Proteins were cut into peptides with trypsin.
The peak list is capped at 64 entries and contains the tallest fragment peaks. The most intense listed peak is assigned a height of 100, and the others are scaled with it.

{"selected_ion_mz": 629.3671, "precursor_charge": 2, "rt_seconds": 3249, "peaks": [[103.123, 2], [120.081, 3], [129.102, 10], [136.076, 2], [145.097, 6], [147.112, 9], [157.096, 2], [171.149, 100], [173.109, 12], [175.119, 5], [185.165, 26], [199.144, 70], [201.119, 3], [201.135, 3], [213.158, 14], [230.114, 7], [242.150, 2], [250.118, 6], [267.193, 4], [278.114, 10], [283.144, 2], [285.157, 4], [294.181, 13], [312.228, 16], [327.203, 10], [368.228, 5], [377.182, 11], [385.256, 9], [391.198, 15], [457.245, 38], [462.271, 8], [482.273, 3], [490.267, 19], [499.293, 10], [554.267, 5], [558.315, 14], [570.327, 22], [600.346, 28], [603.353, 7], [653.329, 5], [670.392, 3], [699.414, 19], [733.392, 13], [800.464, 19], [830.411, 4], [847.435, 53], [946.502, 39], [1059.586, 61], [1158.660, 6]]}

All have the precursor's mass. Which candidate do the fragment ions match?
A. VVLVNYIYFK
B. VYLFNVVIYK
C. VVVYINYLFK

Final answer: A, VVLVNYIYFK. How many b and y ions match? 11 for A, 3 for B and 6 for C.

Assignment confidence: 0.99
Peak labels: 120.081 = F immonium, 129.102 = y1-H2O, 136.076 = Y immonium, 147.112 = y1, 171.149 = a2, 185.165 = int. VL-CO, 199.144 = b2, 213.158 = int. VL, 250.118 = int. NY-CO, 278.114 = int. NY, 294.181 = y2, 312.228 = b3, 327.203 = int. LVN, 377.182 = int. VNY, 391.198 = int. NYI, 457.245 = y3, 490.267 = int. LVNY, 570.327 = y4, 670.392 = b6-H2O, 733.392 = y5, 830.411 = y6-NH3, 847.435 = y6, 946.502 = y7, 1059.586 = y8, 1158.660 = y9
Likely interfering peptide: TAGVQIVADDLTVTNPLR/3 at m/z 628.35, with 175.119 = y1, 230.114 = b3, 385.256 = y3, 600.346 = y5, 699.414 = y6, 800.464 = y7